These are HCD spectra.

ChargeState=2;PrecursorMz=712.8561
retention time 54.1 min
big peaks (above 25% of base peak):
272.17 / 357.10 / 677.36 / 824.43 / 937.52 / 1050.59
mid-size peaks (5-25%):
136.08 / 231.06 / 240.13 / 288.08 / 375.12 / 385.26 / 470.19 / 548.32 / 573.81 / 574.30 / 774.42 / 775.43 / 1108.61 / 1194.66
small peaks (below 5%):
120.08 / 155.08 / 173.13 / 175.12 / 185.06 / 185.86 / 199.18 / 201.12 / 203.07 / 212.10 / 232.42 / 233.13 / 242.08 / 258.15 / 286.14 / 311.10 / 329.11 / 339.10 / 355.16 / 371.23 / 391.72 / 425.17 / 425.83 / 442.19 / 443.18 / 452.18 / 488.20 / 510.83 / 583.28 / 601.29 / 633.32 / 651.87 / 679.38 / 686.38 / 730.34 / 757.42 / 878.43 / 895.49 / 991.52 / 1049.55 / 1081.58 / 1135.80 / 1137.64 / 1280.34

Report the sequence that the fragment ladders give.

Neutral mass 1423.698 Da (precursor m/z 712.8561, 2+).

Stepping through the y ions from the C-terminus, beginning from water plus a proton (19.018):
y1 175.12: +156.10 = R
y2 272.17: +97.05 = P
y3 385.26: +113.09 = L/I
y4 548.32: +163.06 = Y
y5 677.36: +129.04 = E
y6 824.43: +147.07 = F
y7 937.52: +113.09 = L/I
y9 1137.64: +200.12 = a gap, perhaps L/I + S, or T + V
y10 1194.66: +57.02 = G
Delta (MH+ - last y): 230.04 = a mass that would fit D + D

b ladder, starting at 1.007 for a proton, read from the N-terminus:
b2 231.06: +230.05 = a mass that would fit D + D
b3 288.08: +57.02 = G
b4 375.12: +87.04 = S
b5 488.20: +113.08 = L/I
b6 601.29: +113.09 = L/I

Sequence with mass gaps: <gap 230.05>GSLLFEYLPR. Leu and Ile weigh the same, so both are written L.

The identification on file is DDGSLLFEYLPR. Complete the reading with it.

- DD: calculated 230.054, observed 230.05
Whole peptide: calculated 1423.698 Da, measured 1423.698.

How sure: confident
Peaks accounted for:
| m/z | ion |
|---|---|
| 175.12 | y1 |
| 272.17 | y2 |
| 385.26 | y3 |
| 548.32 | y4 |
| 677.36 | y5 |
| 824.43 | y6 |
| 937.52 | y7 |
| 1137.64 | y9 |
| 1194.66 | y10 |
| 231.06 | b2 |
| 288.08 | b3 |
| 375.12 | b4 |
| 488.20 | b5 |
| 601.29 | b6 |
| 357.10 | b4-H2O |
| 470.19 | b5-H2O |
| 583.28 | b6-H2O |
| 730.34 | b7-H2O |
| 203.07 | a2 |
| 173.13 | internal SL-CO |
| 201.12 | internal SL |
| 240.13 | internal GSL-H2O |
| 258.15 | internal GSL |
| 120.08 | immonium F |
| 136.08 | immonium Y |